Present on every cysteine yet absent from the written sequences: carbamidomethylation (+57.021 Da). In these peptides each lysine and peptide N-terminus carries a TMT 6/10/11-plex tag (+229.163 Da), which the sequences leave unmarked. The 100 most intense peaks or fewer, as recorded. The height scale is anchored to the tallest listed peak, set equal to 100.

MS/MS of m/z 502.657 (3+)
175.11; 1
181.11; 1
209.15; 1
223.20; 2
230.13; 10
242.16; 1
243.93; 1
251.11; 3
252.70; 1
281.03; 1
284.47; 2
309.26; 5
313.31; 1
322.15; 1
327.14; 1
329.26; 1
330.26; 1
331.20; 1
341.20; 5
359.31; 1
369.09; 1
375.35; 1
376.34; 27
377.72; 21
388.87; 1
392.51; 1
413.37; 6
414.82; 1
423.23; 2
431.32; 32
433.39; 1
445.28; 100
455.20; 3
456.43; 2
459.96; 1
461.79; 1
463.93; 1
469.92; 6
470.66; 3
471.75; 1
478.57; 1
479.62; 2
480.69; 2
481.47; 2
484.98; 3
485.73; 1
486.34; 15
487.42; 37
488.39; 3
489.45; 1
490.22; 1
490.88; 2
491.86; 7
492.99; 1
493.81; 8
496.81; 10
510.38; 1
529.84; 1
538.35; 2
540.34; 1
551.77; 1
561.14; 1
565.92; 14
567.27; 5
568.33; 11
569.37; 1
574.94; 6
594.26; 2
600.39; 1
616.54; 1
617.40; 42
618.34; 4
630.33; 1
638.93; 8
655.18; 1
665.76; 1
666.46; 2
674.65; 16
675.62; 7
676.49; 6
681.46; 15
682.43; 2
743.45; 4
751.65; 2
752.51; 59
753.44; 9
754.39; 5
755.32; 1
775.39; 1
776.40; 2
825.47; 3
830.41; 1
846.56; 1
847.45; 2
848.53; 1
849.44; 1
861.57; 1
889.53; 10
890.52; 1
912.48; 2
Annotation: 376.34 -> y1 | 617.40 -> y3 | 309.26 -> y3++ | 377.72 -> y4++ | 825.47 -> y5 | 413.37 -> y5++ | 469.92 -> y6++ | 455.20 -> b2 | 568.33 -> b3 | 681.46 -> b4 | 341.20 -> b4++ | 752.51 -> b5 | 889.53 -> b6 | 445.28 -> b6++ | 565.92 -> b8++ | 486.34 -> y2-H2O | 496.81 -> precursor-H2O+++ | 569.37 -> b3 M+1 | 618.34 -> y3 M+1 | 682.43 -> b4 M+1 | 753.44 -> b5 M+1 | 890.52 -> b6 M+1
Top candidate: PQIIAHIQK (confidence 0.99)
Modifications: only the fixed ones
Matched intensity: 61%
Bonds covered: 6 of 8
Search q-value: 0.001
Species: Homo sapiens
Precursor neutral mass: 1504.949 Da

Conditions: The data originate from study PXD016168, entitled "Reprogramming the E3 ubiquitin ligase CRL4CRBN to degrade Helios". Sample source (organism): Homo sapiens. Sample conditions: run type: fraction series; strain: Jurkat; material: cells; health: T-cell acute lymphoblastic leukemia cell line; time: 4 hours; tmt channels: vehicle (DMSO) x3, ALV1 1 µM, ALV2 1 µM; fraction: 2. Enzyme used for proteolysis: trypsin. Spectra were recorded on Orbitrap Fusion Lumos using CID fragmentation. Fragments were measured at unit resolution, so match them within 0.5 m/z.